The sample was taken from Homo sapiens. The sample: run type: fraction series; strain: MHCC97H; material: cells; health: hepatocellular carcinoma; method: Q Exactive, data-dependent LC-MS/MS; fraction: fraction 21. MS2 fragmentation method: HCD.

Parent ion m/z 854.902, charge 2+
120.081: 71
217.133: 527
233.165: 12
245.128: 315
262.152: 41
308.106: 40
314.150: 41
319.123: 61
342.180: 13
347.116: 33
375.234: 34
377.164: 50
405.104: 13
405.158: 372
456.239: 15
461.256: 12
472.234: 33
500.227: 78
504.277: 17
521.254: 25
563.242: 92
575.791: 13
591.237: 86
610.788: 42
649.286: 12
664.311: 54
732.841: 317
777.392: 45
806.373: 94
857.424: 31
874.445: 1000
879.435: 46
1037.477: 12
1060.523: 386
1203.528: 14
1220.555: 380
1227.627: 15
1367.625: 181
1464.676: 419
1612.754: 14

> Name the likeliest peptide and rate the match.
PFPFC[+57.0215]WPLC[+57.0215]EISR [0.99]

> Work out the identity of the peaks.
imm F (120.081); a(2) (217.133); b(2) (245.128); y(2) (262.152); FC[+57.0215] internal (308.106); C[+57.0215]W-CO internal (319.123); b(3) (342.180); C[+57.0215]W internal (347.116); y(3) (375.234); PFC[+57.0215] internal (405.158); y(4) (504.277); PFC[+57.0215]W internal (591.237); b(5) (649.286); y(5) (664.311); y(11) 2+ (732.841); y(6) (777.392); y(12) 2+ (806.373); y(7)-NH3 (857.424); y(7) (874.445); y(8) (1060.523); y(9)-NH3 (1203.528); y(9) (1220.555); y(10) (1367.625); y(11) (1464.676)

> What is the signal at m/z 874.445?
m/z 874.445 is identified as y(7), representing the last 7 residues (PLCEISR), charge 1+.

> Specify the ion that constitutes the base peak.
mz=874.445; ion=y(7); description=the last 7 residues (PLCEISR), charge 1+